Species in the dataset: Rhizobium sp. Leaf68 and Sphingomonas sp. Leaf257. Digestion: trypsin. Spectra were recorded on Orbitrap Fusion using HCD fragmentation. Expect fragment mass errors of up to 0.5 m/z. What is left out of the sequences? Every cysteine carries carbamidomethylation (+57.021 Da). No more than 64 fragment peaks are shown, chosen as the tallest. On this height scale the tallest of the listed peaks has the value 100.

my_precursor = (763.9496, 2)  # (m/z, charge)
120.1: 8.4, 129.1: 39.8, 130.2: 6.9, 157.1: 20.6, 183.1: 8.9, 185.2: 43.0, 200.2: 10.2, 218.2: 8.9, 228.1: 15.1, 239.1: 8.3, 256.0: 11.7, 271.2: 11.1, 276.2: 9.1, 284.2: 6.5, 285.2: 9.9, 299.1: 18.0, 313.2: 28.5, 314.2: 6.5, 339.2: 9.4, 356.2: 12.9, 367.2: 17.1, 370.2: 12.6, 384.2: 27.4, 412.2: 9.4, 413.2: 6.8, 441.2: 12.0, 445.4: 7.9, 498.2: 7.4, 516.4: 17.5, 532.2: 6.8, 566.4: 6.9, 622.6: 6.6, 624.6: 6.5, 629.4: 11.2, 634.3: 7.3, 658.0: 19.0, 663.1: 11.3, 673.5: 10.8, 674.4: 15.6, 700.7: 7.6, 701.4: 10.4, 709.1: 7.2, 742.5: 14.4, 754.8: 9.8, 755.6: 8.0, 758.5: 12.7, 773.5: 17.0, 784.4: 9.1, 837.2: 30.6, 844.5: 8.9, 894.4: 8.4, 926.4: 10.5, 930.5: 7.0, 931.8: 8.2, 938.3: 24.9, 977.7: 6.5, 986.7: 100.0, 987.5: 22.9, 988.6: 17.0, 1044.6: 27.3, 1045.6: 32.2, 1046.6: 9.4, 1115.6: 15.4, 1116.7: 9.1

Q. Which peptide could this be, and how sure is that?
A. LAVGAAGGSTIIAQVAK
How sure: near certain

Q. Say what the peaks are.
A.
| m/z | ion |
|---|---|
| 185.2 | b2 |
| 129.1 | y1-H2O |
| 313.2 | a4 |
| 1044.6 | y11 |
| 157.1 | a2 |
| 516.4 | y5 |
| 1115.6 | y12 |
| 742.5 | y7 |
| 629.4 | y6 |
| 200.2 | y2-H2O |
| 412.2 | b5 |
| 1116.7 | y12 isotope |
| 218.2 | y2 |
| 445.4 | y4 |
| 498.2 | y5-H2O |
| 930.5 | y9 |
| 622.6 | y14 2+ |
| 284.2 | b3 |

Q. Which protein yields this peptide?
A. Glutathione hydrolase proenzyme (NS319_16715, A0A147HSV5, Sphingomonas sanguinis), residues 430 to 446 (not unique: other genes encoding it, 1).

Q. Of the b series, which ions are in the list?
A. b2, b3 and b5.

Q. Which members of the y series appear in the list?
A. y2, y4, y5, y6, y7, y9, y11, y12 and y14.

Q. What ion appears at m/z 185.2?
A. You are looking at b2 at m/z 185.2, which corresponds to the first 2 residues (LA), charge 1+.